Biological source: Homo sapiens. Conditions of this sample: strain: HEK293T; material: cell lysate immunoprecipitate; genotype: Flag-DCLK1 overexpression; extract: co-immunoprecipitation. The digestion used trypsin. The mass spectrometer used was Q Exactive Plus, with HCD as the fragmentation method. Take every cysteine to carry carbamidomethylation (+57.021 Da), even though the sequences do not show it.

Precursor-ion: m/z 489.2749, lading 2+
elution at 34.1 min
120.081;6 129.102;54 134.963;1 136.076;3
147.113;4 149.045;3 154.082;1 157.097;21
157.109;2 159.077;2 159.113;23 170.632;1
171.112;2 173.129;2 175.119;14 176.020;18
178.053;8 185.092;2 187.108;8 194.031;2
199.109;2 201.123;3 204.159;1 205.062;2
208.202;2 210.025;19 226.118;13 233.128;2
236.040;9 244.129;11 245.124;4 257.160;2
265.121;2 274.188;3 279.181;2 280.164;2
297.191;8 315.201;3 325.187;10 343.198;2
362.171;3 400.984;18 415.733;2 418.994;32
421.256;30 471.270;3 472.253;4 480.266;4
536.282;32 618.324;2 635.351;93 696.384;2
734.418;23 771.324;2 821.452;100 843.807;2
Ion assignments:
immonium F 120.08
a2 129.10
b2 157.10
y1-H2O 157.11
internal VS-CO 159.11
y1 175.12
internal VS 187.11
b3-H2O 226.12
b3 244.13
y2-NH3 257.16
y2 274.19
a4 315.20
b4-H2O 325.19
b4 343.20
internal VDF 362.17
y3 421.26
precursor-H2O++ 480.27
y4 536.28
y5-NH3 618.32
y5 635.35
y6 734.42
y7 821.45
Candidate sequences:
#1 GVSVVDFVR [very high]
Modified residues: none | Elemental formula: C44H72N12O13 | Calculated mass: 976.5342 Da | Organism: Homo sapiens | Order taken from the database: G1-V2